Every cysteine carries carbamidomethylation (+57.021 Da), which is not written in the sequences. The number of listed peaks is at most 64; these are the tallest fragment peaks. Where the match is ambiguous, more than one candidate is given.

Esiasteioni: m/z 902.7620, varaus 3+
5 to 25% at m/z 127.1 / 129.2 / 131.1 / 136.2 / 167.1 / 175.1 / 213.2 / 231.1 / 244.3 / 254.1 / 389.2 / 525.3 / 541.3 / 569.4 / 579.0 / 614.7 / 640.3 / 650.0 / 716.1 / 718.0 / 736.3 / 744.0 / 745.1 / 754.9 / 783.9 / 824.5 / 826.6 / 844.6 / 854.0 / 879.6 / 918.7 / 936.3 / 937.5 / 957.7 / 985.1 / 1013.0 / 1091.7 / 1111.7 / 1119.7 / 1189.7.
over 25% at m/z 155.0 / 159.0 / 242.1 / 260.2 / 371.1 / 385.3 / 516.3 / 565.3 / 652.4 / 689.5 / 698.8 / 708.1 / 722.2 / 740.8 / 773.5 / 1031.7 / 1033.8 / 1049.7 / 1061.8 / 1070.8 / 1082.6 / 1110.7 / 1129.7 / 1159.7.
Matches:
1) SATEPGPPGYSVS[Phospho]PAVPGRS[Phospho]PGLPIR | 0.75
2) SATEPGPPGYS[Phospho]VSPAVPGRS[Phospho]PGLPIR | 0.25
Ion assignments for the first candidate:
| m/z | ion |
|---|---|
| 131.1 | a2 |
| 136.2 | immonium Y |
| 159.0 | b2 |
| 175.1 | y1 |
| 242.1 | b3-H2O |
| 260.2 | b3 |
| 371.1 | b4-H2O |
| 385.3 | y3 |
| 389.2 | b4 |
| 525.3 | b6-H2O |
| 565.3 | y10(2+) |
| 640.3 | b7 |
| 650.0 | y13-H3PO4(2+) |
| 652.4 | y6 |
| 698.8 | y13(2+) |
| 722.2 | y20(3+) |
| 773.5 | y22(3+) or y14-H2O(2+) |
| 826.6 | y16-H3PO4(2+) |
| 1031.7 | y10-H3PO4 |
| 1033.8 | y20-H3PO4(2+) or y19(2+) |
| 1082.6 | y20(2+) |
| 1110.7 | y22-H3PO4(2+) or y21(2+) |
| 1129.7 | y10 |
| 1159.7 | y22(2+) |

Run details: Sample organism: Homo sapiens. Recorded for this sample: material: fresh frozen brain tissue; clinical group: glioblastoma multiforme. Acquisition instrument: Orbitrap Fusion Lumos. MS2 resolution: low (0.5 m/z tolerance).